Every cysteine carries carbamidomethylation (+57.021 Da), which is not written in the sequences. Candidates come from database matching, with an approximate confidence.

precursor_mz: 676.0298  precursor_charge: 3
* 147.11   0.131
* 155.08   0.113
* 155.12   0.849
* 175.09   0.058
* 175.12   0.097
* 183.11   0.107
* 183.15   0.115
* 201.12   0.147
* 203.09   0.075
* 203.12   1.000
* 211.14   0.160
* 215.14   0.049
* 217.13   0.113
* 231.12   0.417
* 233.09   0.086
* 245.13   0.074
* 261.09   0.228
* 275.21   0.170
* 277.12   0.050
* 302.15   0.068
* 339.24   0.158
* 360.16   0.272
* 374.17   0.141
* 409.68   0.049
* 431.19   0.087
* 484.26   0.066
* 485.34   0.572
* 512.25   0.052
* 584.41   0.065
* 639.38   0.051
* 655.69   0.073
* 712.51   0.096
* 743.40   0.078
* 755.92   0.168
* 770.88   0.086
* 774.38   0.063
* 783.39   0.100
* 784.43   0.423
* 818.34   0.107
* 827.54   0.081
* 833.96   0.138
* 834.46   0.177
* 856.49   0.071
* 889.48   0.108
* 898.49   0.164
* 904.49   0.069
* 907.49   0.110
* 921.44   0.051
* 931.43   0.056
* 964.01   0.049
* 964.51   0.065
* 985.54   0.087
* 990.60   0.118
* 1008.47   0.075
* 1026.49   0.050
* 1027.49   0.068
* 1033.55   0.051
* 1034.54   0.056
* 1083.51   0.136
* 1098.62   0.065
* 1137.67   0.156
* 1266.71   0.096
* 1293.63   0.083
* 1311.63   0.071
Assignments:
m/z 147.11: y_1+
m/z 155.08: internal-GP
m/z 183.15: internal-PL-CO
m/z 203.12: a_2+
m/z 211.14: internal-PL
m/z 217.13: internal-PF-CO
m/z 231.12: b_2+
m/z 233.09: internal-ME-CO
m/z 245.13: internal-PF
m/z 261.09: internal-ME
m/z 275.21: y_2+
m/z 277.12: internal-FE
m/z 302.15: internal-GPF
m/z 339.24: internal-PLK
m/z 360.16: b_3+
m/z 431.19: internal-GPFE
m/z 485.34: y_4+
m/z 584.41: y_5+
m/z 712.51: y_6+
m/z 755.92: y_12++
m/z 784.43: y_13++
m/z 827.54: y_7+
m/z 833.96: y_14++
m/z 834.46: y_14++ isotope
m/z 889.48: y_15-H2O++
m/z 898.49: y_15++
m/z 964.01: y_16++
m/z 964.51: y_16++ isotope
m/z 990.60: y_8+
m/z 1137.67: y_9+
m/z 1266.71: y_10+
Peptide candidates: {"VMEVGPFEFYDKVPLKK": 0.99}
Chemical formula: C97H148N20O25S | Calculated mass: 2025.0645 Da | Precursor error: +1.5 ppm | Intensity explained: 63% | Backbone bonds with an ion: 14 of 16 | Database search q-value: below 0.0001 | Protein's organism: Myxococcus xanthus | Stretches of unproven order: P6-F7, P14-L15
Another precursor seems to contribute: RGDAAEM[Oxidation]ALLELVDRPEK (3+, m/z 677.02): y_6+ 743.40, b_8+ 818.34, y_7+ 856.49, b_9+ 931.43, y_8+ 985.54, y_9+ 1098.62

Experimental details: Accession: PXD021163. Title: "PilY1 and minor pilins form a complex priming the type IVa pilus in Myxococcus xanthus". Species: Myxococcus xanthus DK 1622. The protease used was trypsin. Spectra from Q Exactive.